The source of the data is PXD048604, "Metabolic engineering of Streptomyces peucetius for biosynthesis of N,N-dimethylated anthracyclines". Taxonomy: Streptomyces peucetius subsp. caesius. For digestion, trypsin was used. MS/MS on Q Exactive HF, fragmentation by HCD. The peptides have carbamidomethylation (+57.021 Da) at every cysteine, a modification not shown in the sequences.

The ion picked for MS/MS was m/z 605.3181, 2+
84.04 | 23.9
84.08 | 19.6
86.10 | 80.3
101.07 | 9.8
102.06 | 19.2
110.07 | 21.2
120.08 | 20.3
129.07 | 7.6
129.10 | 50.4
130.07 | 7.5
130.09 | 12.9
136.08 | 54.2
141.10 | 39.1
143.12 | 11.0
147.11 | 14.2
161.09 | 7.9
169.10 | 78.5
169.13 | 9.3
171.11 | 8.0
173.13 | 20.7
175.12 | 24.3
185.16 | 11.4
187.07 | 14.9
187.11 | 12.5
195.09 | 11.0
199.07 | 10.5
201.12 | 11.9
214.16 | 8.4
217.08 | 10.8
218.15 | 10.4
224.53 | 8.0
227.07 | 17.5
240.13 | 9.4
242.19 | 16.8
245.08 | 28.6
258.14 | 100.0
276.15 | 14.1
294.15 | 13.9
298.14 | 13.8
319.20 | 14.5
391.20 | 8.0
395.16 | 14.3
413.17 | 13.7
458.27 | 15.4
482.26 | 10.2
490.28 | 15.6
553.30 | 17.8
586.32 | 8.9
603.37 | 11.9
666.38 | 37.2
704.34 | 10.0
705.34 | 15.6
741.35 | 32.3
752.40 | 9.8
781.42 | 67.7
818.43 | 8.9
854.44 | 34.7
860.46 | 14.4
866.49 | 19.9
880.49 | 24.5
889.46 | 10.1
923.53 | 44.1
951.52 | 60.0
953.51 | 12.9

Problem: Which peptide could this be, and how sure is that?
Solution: EDVSILAYTAK, 90%

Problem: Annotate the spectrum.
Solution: {"84.04": "imm E-H2O", "84.08": "imm K-NH3", "86.10": "imm L/I", "102.06": "a1", "129.10": "y1-H2O", "130.09": "y1-NH3", "136.08": "imm Y", "147.11": "y1", "201.12": "y2-NH3", "217.08": "a2", "218.15": "y2", "227.07": "b2-H2O", "245.08": "b2", "319.20": "y3", "413.17": "b4-H2O", "482.26": "y4", "553.30": "y5", "666.38": "y6", "866.49": "y8"}